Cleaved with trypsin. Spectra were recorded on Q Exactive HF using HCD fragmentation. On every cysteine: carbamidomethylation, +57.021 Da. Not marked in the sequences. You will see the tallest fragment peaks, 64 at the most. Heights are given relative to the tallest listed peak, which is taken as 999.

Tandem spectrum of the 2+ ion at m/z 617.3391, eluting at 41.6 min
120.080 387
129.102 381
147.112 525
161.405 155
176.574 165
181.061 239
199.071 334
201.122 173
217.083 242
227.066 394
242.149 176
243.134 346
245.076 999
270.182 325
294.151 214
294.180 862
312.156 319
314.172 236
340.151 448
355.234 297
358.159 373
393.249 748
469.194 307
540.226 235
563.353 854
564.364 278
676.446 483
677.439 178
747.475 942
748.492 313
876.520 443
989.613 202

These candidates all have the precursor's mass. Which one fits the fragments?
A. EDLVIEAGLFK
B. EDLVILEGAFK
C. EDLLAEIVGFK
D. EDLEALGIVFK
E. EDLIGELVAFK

D, namely EDLEALGIVFK. Compare the matched b and y ions: 6 for A, 6 for B, 7 for C, 10 for D and 6 for E.

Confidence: near certain, 99%
Assignments: 245.08: b2; 747.48: y7; 294.18: y2; 563.35: y5; 393.25: y3; 147.11: y1; 676.45: y6; 340.15: b3-H2O; 876.52: y8; 227.07: b2-H2O; 120.08: imm. F; 129.10: y1-H2O; 358.16: b3; 243.13: internal LE; 270.18: internal GIV; 469.19: b4-H2O; 355.23: internal ALGI; 217.08: a2; 314.17: internal LEA; 540.23: b5-H2O; 989.61: y9; 242.15: internal ALG